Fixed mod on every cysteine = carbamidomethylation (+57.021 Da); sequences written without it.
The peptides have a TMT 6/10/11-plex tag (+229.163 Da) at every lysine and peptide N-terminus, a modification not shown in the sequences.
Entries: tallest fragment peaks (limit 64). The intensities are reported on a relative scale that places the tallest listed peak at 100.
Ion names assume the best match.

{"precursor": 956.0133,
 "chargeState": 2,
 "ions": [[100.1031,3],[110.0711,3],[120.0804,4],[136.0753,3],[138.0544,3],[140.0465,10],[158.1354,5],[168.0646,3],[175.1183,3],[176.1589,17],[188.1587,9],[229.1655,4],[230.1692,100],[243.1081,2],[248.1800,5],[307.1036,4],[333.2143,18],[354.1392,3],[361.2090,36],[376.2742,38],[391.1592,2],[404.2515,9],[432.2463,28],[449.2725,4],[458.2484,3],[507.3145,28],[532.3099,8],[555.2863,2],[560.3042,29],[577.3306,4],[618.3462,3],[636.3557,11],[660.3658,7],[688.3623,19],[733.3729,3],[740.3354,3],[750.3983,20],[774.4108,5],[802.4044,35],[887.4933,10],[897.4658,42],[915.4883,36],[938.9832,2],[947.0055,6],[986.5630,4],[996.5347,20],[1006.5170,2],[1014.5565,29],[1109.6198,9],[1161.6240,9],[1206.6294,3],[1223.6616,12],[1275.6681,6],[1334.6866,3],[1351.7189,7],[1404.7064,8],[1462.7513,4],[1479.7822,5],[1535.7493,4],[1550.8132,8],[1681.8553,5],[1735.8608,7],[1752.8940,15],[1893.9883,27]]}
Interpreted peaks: Imm-F 120.0804, whole tag 230.1692, internal QN 243.1081, a1 333.2143, b1 361.2090, y1 376.2742, internal FNE 391.1592, a2 404.2515, b2 432.2463, y2 507.3145, a3 532.3099, b3 560.3042, y3-H2O 618.3462, y3 636.3557, a4 660.3658, b4 688.3623, y4-NH3 733.3729, y4 750.3983, a5 774.4108, b5 802.4044, a6 887.4933, y5 897.4658, b6 915.4883, p-H2O^2 947.0055, a7 986.5630, y6 996.5347, b7 1014.5565, y7 1109.6198, b8 1161.6240, y8-NH3 1206.6294, y8 1223.6616, b9 1275.6681, y9-NH3 1334.6866, y9 1351.7189, b10 1404.7064, y10-NH3 1462.7513, y10 1479.7822, b11 1535.7493, y11 1550.8132
First choice: MAQQNLVFNEMK
How sure: 0.99
Alternatives: nothing close
Modifications: only the fixed ones; Elemental formula: C78[13C]8H141N19[15N]2O23S2; Monoisotopic mass: 1910.0160 Da; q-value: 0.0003; Taxon: Nematostella vectensis

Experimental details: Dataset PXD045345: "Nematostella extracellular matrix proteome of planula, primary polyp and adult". Sampled organism(s): Nematostella vectensis. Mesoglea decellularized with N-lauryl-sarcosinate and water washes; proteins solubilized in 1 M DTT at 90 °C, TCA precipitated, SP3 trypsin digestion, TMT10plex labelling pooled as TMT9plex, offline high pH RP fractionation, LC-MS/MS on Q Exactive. Experimental condition: material: decellularized mesoglea (extracellular matrix). The digesting enzyme was trypsin. Run on Q Exactive.